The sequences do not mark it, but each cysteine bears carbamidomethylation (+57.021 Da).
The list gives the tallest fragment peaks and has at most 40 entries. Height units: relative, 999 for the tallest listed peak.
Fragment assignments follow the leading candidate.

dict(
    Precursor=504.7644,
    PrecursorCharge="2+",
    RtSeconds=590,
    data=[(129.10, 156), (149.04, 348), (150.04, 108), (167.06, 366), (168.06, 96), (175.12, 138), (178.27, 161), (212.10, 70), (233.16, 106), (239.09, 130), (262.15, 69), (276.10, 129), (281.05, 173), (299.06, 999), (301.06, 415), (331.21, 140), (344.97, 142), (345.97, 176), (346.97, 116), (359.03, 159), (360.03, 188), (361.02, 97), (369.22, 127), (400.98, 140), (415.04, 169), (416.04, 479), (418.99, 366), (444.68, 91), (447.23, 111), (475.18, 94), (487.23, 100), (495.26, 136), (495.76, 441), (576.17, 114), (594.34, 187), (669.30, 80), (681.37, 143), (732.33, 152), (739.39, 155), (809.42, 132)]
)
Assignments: {"175.12": "y1", "369.22": "y3", "495.76": "p-H2O++", "594.34": "y5", "681.37": "y6", "809.42": "y7"}
Ranked matches: {"QAQSPQPPR": "secure"}
Monoisotopic mass: 1007.5148 Da; Mass error: -0.6 ppm; Intensity explained: 15%; Backbone bonds with an ion: 5 of 8; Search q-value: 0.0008

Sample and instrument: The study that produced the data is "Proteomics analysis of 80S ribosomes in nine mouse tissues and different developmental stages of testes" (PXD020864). Origin (species): Mus musculus. The protease here was trypsin. Fragmentation by HCD; spectra measured on Orbitrap Fusion Lumos.